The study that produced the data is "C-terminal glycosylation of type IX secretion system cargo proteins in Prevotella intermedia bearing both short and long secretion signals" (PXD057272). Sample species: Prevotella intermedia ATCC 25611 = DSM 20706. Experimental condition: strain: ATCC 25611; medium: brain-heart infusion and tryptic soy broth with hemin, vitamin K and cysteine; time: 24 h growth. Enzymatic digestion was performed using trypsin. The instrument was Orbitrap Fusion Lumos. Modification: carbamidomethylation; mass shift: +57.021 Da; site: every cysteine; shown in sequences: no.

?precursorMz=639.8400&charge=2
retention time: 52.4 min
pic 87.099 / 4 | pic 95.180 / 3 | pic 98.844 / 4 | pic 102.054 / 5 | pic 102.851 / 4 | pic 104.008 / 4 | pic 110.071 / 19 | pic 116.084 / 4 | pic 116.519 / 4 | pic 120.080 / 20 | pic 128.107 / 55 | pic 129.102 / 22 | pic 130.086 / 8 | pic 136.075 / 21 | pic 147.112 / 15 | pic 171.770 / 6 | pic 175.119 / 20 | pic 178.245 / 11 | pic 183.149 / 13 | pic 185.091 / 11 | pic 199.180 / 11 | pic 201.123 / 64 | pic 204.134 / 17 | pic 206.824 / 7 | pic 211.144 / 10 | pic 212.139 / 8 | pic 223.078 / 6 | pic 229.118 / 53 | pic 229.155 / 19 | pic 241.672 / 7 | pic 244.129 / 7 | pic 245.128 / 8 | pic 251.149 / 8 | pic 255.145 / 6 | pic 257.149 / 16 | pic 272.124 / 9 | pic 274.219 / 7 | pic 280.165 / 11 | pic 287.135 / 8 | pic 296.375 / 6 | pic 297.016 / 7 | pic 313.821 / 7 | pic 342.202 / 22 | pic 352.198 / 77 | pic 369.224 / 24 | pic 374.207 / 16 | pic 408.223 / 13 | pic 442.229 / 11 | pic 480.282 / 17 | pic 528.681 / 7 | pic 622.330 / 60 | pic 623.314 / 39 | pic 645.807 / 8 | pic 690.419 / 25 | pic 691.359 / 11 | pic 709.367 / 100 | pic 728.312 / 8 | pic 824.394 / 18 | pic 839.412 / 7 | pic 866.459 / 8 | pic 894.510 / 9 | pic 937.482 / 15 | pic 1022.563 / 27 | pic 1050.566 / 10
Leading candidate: DIILDPGFGFGK (0.99)
Modifications: none | Elemental formula: C61H91N13O17 | Calculated monoisotopic mass: 1277.6656 Da | Error: -0.1 ppm | Bonds covered: 7 of 11 | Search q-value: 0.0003 | Neutral mass: 1277.665 Da | Residues whose order the peaks leave open: D1-I2, P6-F8, G9-F10
Marked peaks:
pic 87.099 / 4 unknown | pic 95.180 / 3 unknown | pic 98.844 / 4 unknown | pic 102.054 / 5 unknown | pic 102.851 / 4 unknown | pic 104.008 / 4 unknown | pic 110.071 / 19 unknown | pic 116.084 / 4 unknown | pic 116.519 / 4 unknown | pic 120.080 / 20 F immonium | pic 128.107 / 55 unknown | pic 129.102 / 22 y1-H2O | pic 130.086 / 8 y1-NH3 | pic 136.075 / 21 unknown | pic 147.112 / 15 y1 | pic 171.770 / 6 unknown | pic 175.119 / 20 unknown | pic 178.245 / 11 unknown | pic 183.149 / 13 unknown | pic 185.091 / 11 unknown | pic 199.180 / 11 unknown | pic 201.123 / 64 a2 | pic 204.134 / 17 y2 | pic 206.824 / 7 unknown | pic 211.144 / 10 unknown | pic 212.139 / 8 unknown | pic 223.078 / 6 unknown | pic 229.118 / 53 b2 | pic 229.155 / 19 unknown | pic 241.672 / 7 unknown | pic 244.129 / 7 unknown | pic 245.128 / 8 unknown | pic 251.149 / 8 unknown | pic 255.145 / 6 unknown | pic 257.149 / 16 unknown | pic 272.124 / 9 unknown | pic 274.219 / 7 unknown | pic 280.165 / 11 unknown | pic 287.135 / 8 unknown | pic 296.375 / 6 unknown | pic 297.016 / 7 unknown | pic 313.821 / 7 unknown | pic 342.202 / 22 b3 | pic 352.198 / 77 unknown | pic 369.224 / 24 unknown | pic 374.207 / 16 unknown | pic 408.223 / 13 y4 | pic 442.229 / 11 unknown | pic 480.282 / 17 unknown | pic 528.681 / 7 unknown | pic 622.330 / 60 unknown | pic 623.314 / 39 unknown | pic 645.807 / 8 unknown | pic 690.419 / 25 unknown | pic 691.359 / 11 unknown | pic 709.367 / 100 y7 | pic 728.312 / 8 unknown | pic 824.394 / 18 y8 | pic 839.412 / 7 unknown | pic 866.459 / 8 unknown | pic 894.510 / 9 unknown | pic 937.482 / 15 y9 | pic 1022.563 / 27 unknown | pic 1050.566 / 10 y10